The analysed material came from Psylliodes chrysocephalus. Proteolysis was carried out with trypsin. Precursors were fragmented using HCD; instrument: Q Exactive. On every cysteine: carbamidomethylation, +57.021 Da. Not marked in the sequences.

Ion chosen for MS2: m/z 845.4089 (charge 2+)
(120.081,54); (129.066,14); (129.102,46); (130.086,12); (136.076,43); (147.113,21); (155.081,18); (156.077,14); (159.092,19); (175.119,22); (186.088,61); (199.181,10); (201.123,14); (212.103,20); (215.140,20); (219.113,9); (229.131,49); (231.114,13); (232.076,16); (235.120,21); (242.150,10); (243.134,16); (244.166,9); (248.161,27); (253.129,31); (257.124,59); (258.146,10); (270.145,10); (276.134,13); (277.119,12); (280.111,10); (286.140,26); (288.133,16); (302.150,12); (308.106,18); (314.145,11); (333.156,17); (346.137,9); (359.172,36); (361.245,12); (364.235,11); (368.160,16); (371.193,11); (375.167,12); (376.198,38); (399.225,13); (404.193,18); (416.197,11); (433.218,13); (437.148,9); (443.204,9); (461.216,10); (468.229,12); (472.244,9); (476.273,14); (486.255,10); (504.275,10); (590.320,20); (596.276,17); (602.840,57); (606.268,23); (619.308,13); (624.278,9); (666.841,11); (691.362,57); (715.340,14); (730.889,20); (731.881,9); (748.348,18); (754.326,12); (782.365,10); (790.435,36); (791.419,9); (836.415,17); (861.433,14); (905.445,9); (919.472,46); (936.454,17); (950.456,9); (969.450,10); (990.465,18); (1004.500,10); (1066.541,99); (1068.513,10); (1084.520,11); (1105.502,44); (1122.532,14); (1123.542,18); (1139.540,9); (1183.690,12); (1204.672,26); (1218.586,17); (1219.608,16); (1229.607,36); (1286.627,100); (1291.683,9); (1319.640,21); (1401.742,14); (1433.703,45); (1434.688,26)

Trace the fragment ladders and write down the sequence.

The uncharged mass of the precursor at m/z 845.4089 (2+) is 1688.803 Da.

From a start of water plus a proton (19.018), the y ions read from the C-terminal end:
y1 147.113: +128.095 = K
y2 248.161: +101.048 = T
y3 361.245: +113.084 = L/I
y4 476.273: +115.028 = D
y5 590.320: +114.047 = N
y6 691.362: +101.042 = T
y7 790.435: +99.073 = V
y8 919.472: +129.037 = E
y9 1066.541: +147.069 = F
y10 1229.607: +163.066 = Y
y11 1286.627: +57.020 = G
y12 1433.703: +147.076 = F
The last y ion falls 256.11 short of MH+, which corresponds to maybe Q + Q

b series, N-terminal end first, starting from the mass of a proton (1.007):
b 129.066: +128.059 = a gap, perhaps Q, or A + G
b 186.088: +57.022 = G
b 257.124: +71.036 = A
b 404.193: +147.069 = F
b 461.216: +57.023 = G
b 624.278: +163.062 = Y

Combined: <128.059>GAFGYFEVTNDLTK. These steps give only the mass of each gap. L is written for L/I.

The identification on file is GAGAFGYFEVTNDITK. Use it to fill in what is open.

128.059 Da is GA, whose residues add up to 128.059.
Total: 1688.805 Da calculated, 1688.803 Da from the precursor.

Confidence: 99%
Annotation:
120.08	F immonium
129.07	b2
129.10	y1-H2O
130.09	y1-NH3
136.08	Y immonium
147.11	y1
186.09	b3
201.12	int. VT
215.14	int. IT
219.11	int. AF
229.13	a4
248.16	y2
257.12	b4
276.13	int. GAF
277.12	int. FE
333.16	int. GAFG
361.25	y3
368.16	int. FGY
376.20	a5
404.19	b5
433.22	a6
443.20	b6-H2O
461.22	b6
476.27	y4
590.32	y5
606.27	b7-H2O
624.28	b7
691.36	y6
790.44	y7
919.47	y8
1066.54	y9
1229.61	y10
1286.63	y11
1433.70	y12